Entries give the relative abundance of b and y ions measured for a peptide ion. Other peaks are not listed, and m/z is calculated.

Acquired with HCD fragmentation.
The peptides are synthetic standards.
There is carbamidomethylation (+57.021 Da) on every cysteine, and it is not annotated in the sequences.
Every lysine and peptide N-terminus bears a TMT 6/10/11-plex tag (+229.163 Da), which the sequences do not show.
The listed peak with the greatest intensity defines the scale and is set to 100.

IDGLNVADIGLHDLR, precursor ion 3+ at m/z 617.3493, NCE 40
(175.119, 19) <y1>
(270.648, 12) <y4^2+>
(288.203, 70) <y2>
(327.190, 2) <y5^2+>
(343.254, 10) <b1>
(355.701, 4) <y6^2+>
(403.230, 11) <y3>
(412.243, 2) <y7^2+>
(458.281, 23) <b2>
(515.303, 56) <b3>
(540.289, 14) <y4>
(628.387, 47) <b4>
(653.373, 6) <y5>
(710.394, 35) <y6>
(724.409, 1) <b12^2+>
(742.430, 100) <b5>
(823.478, 23) <y7>
(841.498, 9) <b6>
(912.535, 3) <b7>
(938.505, 19) <y8>
(1009.543, 15) <y9>
(1027.562, 17) <b8>
(1108.611, 2) <y10>
(1197.668, 2) <b10>

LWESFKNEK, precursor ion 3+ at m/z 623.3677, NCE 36
(343.254, 100) <b1>
(376.276, 47) <y1>
(488.813, 20) <y4^2+>
(505.318, 15) <y2>
(529.334, 24) <b2>
(562.347, 16) <y5^2+>
(605.863, 62) <y6^2+>
(619.361, 25) <y3>
(625.371, 15) <b6^2+>
(658.376, 31) <b3>
(670.385, 35) <y7^2+>
(682.392, 9) <b7^2+>
(745.408, 13) <b4>
(746.914, 18) <b8^2+>
(763.424, 96) <y8^2+>
(892.477, 5) <b5>
(976.619, 4) <y4>
(1210.720, 5) <y6>

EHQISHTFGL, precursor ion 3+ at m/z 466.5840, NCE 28
(132.102, 42) <y1>
(189.123, 44) <y2>
(248.639, 25) <b2^2+>
(312.669, 77) <b3^2+>
(336.192, 23) <y3>
(359.213, 29) <b1>
(369.211, 16) <b4^2+>
(412.727, 12) <b5^2+>
(481.256, 76) <b6^2+>
(496.272, 100) <b2>
(531.780, 86) <b7^2+>
(574.298, 19) <y5>
(605.314, 21) <b8^2+>
(624.330, 26) <b3>
(633.825, 70) <b9^2+>
(661.330, 25) <y6>
(737.414, 30) <b4>
(774.414, 27) <y7>
(824.446, 25) <b5>

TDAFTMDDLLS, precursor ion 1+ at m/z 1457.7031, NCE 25
(331.218, 6) <b1>
(446.245, 35) <b2>
(517.282, 15) <b3>
(664.350, 28) <b4>
(765.398, 21) <b5>
(896.439, 19) <b6>
(1011.465, 51) <b7>
(1012.466, 3) <y9>
(1126.492, 77) <b8>
(1239.576, 69) <b9>
(1352.661, 100) <b10>

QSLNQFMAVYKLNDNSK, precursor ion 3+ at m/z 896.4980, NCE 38
(120.081, 32) <immonium F>
(358.229, 100) <b1>
(376.276, 48) <y1>
(445.261, 95) <b2>
(463.308, 30) <y2>
(558.345, 45) <b3>
(577.351, 58) <y3>
(638.885, 2) <y7^2+>
(672.388, 72) <b4>
(692.378, 20) <y4>
(720.417, 5) <y8^2+>
(800.446, 82) <b5>
(806.421, 27) <y5>
(870.990, 4) <y11^2+>
(884.995, 7) <b11^2+>
(919.505, 50) <y6>
(947.515, 47) <b6>
(1056.072, 3) <b14^2+>
(1078.555, 34) <b7>
(1149.592, 34) <b8>
(1248.661, 13) <b9>
(1276.763, 5) <y7>
(1411.724, 6) <b10>
(1439.826, 5) <y8>

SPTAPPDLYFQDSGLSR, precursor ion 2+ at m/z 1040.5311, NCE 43
(175.119, 30) <y1>
(262.151, 7) <y2>
(317.202, 96) <b1>
(375.235, 2) <y3>
(414.255, 4) <b2>
(432.257, 11) <y4>
(515.303, 51) <b3>
(519.289, 100) <y5>
(634.315, 7) <y6>
(747.865, 2) <y13^2+>
(762.374, 5) <y7>
(895.472, 9) <b7>
(909.442, 7) <y8>
(1008.556, 3) <b8>
(1072.506, 6) <y9>
(1171.620, 1) <b9>
(1185.590, 21) <y10>
(1300.617, 3) <y11>
(1397.670, 6) <y12>
(1494.722, 6) <y13>

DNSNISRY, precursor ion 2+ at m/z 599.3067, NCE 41
(182.081, 4) <y1>
(338.182, 4) <y2>
(345.197, 21) <b1>
(425.214, 5) <y3>
(459.240, 15) <b2>
(508.770, 17) <b7^2+>
(538.298, 4) <y4>
(546.272, 27) <b3>
(652.341, 4) <y5>
(660.315, 100) <b4>
(739.373, 6) <y6>
(773.399, 20) <b5>
(853.416, 39) <y7>
(860.431, 16) <b6>

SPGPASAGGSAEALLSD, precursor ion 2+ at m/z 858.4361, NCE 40
(134.045, 6) <y1>
(221.077, 36) <y2>
(317.202, 76) <b1>
(447.245, 19) <y4>
(471.276, 49) <b3>
(639.366, 100) <b5>
(726.398, 84) <b6>
(797.435, 66) <b7>
(854.457, 49) <b8>
(911.478, 46) <b9>
(998.510, 49) <b10>
(1069.548, 12) <b11>
(1198.590, 28) <b12>
(1269.627, 18) <b13>

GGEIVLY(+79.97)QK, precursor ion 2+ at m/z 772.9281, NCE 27
(287.192, 18) <b1>
(344.213, 18) <b2>
(376.276, 86) <y1>
(473.256, 91) <b3>
(504.334, 24) <y2>
(586.340, 100) <b4>
(685.408, 88) <b5>
(747.364, 54) <y3>
(798.492, 47) <b6>
(860.448, 72) <y4>
(959.516, 91) <y5>
(1041.522, 39) <b7>
(1072.600, 39) <y6>
(1169.581, 29) <b8>